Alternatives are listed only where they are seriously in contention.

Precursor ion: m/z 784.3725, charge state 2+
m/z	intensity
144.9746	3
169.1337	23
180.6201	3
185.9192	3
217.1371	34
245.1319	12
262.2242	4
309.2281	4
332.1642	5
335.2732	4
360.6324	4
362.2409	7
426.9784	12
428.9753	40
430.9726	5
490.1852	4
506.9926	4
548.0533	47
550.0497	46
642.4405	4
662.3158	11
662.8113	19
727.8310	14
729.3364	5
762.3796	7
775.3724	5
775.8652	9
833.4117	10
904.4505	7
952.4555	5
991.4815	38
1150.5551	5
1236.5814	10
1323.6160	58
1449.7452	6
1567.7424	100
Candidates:
- IMSSSASAANGNDSKK (confidence 0.99)
Modifications: none; Molecular formula: C61H106N20O26S; Error: -0.2 ppm; Bonds covered: 8 of 15; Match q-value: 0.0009; Termini: one end was not made by the enzyme
What each peak is:
a2	217.1371
b2	245.1319
b3	332.1642
y3	362.2409
y14^2	662.3158
y15^2	727.8310
y7	762.3796
prec-H2O^2	775.3724
prec-NH3^2	775.8652
y8	833.4117
y9	904.4505
y10	991.4815
y13	1236.5814
y14	1323.6160
prec	1567.7424

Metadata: The origin of the sample is Mus musculus. Experimental condition: material: RNA pull-down eluate from differentiated neuronal cell lysate; extract: desthiobiotinylated RNA affinity purification. Peptides were generated by digestion with trypsin. The experiment used Q Exactive HF as its mass spectrometer. The software merged each recognised isotope cluster into one peak at charge 1.